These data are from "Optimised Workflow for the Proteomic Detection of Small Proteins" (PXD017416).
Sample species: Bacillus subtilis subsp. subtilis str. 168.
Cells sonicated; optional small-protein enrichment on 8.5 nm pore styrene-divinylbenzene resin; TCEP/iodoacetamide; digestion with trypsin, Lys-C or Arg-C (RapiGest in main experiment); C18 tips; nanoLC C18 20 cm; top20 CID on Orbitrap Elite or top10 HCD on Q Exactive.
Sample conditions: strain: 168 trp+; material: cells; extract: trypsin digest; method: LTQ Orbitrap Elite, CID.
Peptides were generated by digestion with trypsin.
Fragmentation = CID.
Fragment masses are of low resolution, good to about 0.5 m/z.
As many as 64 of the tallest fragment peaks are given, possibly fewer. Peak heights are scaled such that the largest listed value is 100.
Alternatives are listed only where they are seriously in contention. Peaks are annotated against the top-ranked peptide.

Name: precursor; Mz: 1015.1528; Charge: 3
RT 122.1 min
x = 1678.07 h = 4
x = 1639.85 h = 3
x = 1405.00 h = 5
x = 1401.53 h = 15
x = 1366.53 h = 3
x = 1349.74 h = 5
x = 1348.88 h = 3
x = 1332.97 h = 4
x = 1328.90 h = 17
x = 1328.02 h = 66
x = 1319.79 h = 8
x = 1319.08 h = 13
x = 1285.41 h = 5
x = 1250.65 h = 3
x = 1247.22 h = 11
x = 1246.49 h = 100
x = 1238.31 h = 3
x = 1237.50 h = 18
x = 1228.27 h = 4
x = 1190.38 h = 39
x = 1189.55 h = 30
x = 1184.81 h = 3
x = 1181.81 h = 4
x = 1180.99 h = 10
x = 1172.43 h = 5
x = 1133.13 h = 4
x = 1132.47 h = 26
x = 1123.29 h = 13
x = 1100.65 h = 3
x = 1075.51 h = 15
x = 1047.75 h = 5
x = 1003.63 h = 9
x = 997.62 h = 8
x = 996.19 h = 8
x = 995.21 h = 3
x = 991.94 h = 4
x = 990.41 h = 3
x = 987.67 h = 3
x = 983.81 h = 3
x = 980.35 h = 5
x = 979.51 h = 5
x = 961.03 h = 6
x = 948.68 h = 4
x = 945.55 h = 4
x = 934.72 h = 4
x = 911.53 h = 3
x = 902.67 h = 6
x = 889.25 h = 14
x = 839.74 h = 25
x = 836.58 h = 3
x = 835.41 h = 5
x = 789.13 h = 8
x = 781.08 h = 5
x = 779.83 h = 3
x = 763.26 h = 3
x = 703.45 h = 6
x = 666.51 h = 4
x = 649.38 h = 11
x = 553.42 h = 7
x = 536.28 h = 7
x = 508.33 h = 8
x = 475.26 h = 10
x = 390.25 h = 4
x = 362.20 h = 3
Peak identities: 1246.49 y24(2+), 1328.02 y25(2+), 1189.55 y23(2+), 1132.47 y22(2+), 839.74 y16(2+) or b17-18(2+), 1237.50 y24-18(2+) or y24-17(2+), 1401.53 y26(2+), 1075.51 y21(2+), 889.25 y17(2+), 1123.29 y22-18(2+), 1319.08 y25-17(2+) or y25-18(2+), 649.38 b6-17, 1180.99 y23-17(2+) or y23-18(2+), 475.26 y5, 789.13 y15(2+), 536.28 b5-17, 835.41 y8, 945.55 y18(2+), 390.25 b4, 836.58 y8 13C, 362.20 a4, 1366.53 b13, 1639.85 b16
Likeliest peptide: AGNFYLDNTGTLVTGDGYHVLNMN[+0.9840]GGTIK, probability 0.70; AGNFYLDNTGTLVTGDGYHVLN[+0.9840]MNGGTIK, probability 0.25
Protein match: Flagellar basal-body rod protein FlgG (flgG, P23446)
Residues: 115-143
Taxon: Bacillus subtilis
Precursor neutral mass: 3042.437 Da